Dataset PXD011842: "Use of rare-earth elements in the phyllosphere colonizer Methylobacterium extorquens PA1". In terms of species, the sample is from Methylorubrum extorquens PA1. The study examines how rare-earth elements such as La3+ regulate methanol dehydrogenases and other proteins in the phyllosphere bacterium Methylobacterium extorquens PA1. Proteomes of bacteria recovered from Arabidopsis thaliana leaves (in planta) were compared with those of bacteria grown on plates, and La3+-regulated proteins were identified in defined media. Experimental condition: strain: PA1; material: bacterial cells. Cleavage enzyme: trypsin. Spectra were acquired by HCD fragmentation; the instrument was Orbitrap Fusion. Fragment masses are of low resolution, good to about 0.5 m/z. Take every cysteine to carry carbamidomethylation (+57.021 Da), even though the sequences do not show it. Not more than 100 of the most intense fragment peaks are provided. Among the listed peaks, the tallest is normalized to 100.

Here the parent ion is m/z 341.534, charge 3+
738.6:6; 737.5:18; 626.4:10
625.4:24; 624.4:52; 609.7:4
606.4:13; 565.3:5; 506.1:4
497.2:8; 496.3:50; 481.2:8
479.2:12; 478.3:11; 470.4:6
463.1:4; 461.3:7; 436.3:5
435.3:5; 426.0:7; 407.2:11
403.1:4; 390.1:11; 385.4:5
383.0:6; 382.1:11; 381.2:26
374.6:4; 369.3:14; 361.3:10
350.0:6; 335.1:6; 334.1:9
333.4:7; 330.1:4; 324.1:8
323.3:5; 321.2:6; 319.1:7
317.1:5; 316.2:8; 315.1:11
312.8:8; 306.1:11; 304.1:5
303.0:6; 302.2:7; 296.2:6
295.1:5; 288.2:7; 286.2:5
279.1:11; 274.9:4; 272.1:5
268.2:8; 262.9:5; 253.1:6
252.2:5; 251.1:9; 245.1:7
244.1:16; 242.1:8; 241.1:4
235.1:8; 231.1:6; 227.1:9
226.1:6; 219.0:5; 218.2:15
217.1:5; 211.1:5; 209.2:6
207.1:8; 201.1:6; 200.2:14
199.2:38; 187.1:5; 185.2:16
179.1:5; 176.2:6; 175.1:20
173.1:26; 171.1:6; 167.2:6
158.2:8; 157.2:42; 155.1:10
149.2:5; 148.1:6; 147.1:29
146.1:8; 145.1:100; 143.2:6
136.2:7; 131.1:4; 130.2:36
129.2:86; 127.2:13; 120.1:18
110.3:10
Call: TALIKDYAK [confident]
Formula: C47H79N11O14 | Calculated monoisotopic mass: 1021.5808 Da | Explained intensity: 43% | Cleavages seen: 7 of 8 | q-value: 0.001 | Taxon: Methylorubrum extorquens | Observed mass: 1021.580 Da | Order not fixed by the main ion series: T1-A2
Fragment assignments: {"y1": 147.1, "y2": 218.2, "y3": 381.2, "y4": 496.3, "y5": 624.4, "y6": 737.5, "y6^2": 369.3, "b2": 173.1, "b3": 286.2, "y1-H2O": 129.2, "y4-H2O": 478.3, "y4-NH3": 479.2, "y5-H2O": 606.4, "b2-H2O": 155.1, "b3-H2O": 268.2, "a2": 145.1, "y4 iso1": 497.2, "y5 iso1": 625.4, "y6 iso1": 738.6}